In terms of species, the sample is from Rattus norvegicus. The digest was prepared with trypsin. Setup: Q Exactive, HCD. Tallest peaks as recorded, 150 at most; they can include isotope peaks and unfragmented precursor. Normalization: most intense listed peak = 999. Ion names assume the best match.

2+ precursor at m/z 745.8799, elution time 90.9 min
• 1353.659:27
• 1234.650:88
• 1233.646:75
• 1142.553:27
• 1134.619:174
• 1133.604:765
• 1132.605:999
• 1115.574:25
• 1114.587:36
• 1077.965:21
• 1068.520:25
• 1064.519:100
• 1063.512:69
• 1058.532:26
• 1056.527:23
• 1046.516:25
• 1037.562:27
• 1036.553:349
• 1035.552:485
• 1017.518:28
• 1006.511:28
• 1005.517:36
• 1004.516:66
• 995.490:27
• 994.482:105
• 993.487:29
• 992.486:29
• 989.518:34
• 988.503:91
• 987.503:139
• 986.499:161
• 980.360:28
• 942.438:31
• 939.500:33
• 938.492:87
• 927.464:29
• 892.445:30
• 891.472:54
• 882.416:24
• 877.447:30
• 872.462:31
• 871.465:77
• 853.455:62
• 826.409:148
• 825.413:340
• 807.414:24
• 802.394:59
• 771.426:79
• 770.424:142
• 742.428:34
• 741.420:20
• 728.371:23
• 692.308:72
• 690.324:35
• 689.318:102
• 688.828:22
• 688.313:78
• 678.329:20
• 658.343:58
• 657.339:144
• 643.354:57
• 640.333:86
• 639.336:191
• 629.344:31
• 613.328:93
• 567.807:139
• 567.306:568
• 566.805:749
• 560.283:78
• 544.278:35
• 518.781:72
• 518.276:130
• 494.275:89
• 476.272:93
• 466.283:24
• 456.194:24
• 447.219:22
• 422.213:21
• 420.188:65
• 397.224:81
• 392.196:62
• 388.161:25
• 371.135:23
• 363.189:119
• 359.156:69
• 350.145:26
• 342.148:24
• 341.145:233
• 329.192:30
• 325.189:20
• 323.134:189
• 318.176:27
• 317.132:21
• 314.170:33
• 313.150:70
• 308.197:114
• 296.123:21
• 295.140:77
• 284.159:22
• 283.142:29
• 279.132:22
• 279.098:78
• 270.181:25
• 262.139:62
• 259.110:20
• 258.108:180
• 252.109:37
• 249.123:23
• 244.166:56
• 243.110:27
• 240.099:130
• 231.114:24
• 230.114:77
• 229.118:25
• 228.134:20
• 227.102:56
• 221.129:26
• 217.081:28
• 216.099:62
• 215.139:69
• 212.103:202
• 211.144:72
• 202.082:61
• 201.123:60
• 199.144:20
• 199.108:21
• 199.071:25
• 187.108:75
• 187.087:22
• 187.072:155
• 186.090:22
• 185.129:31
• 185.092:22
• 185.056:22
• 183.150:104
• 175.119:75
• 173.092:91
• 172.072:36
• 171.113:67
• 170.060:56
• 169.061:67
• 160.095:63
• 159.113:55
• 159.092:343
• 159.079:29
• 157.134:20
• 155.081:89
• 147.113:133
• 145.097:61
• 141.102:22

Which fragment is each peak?
y1 at 147.113 | y2 at 262.139 | y3 at 363.189 | y4 at 476.272 | y5 at 639.336 | y6 at 825.413 | y7 at 938.492 | y8 at 1035.552 | y8 2+ at 518.276 | y9 at 1132.605 | y9 2+ at 566.805 | y10 at 1233.646 | b2 at 187.072 | b3 at 258.108 | b4 at 359.156 | y9-H2O at 1114.587 | y9-NH3 at 1115.574 | b2-H2O at 169.061 | b3-H2O at 240.099 | b4-H2O at 341.145 | a2 at 159.079 | a3 at 230.114 | int(AT-CO) at 145.097 | int(AT-H2O) at 155.081 | int(TP-CO) at 171.113 | int(AT) at 173.092 | int(PI-CO) at 183.150 | int(TD-H2O) at 199.071 | int(TP) at 199.108 | int(PI) at 211.144 | int(LT) at 215.139 | int(TD) at 217.081 | int(PPI) at 308.197 | int(PIW) at 397.224 | int(PPIW) at 494.275 | int(PIWY) at 560.283 | int(PPIWY) at 657.339 | int(PPIWYL) at 770.424 | imm W at 159.092 | imm W M+1 at 160.095 | a3 M+1 at 231.114 | b3 M+1 at 259.110 | b4-H2O M+1 at 342.148 | y8 2+ M+1 at 518.781 | y9 2+ M+1 at 567.306 | y9 2+ M+2 at 567.807 | int(PPIWY) M+1 at 658.343 | int(PPIWYL) M+1 at 771.426 | y6 M+1 at 826.409 | y7 M+1 at 939.500 | y8 M+1 at 1036.553 | y8 M+2 at 1037.562 | y9 M+1 at 1133.604 | y10 M+1 at 1234.650

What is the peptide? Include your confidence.
  EGATPPIWYLTDK: 99%

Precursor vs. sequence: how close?
Theory gives m/z 745.8799; the error is then 0.0 ppm.

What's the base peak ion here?
At m/z 1132.605 the ion is y9, which denotes the last 9 residues (PPIWYLTDK), charge 1+.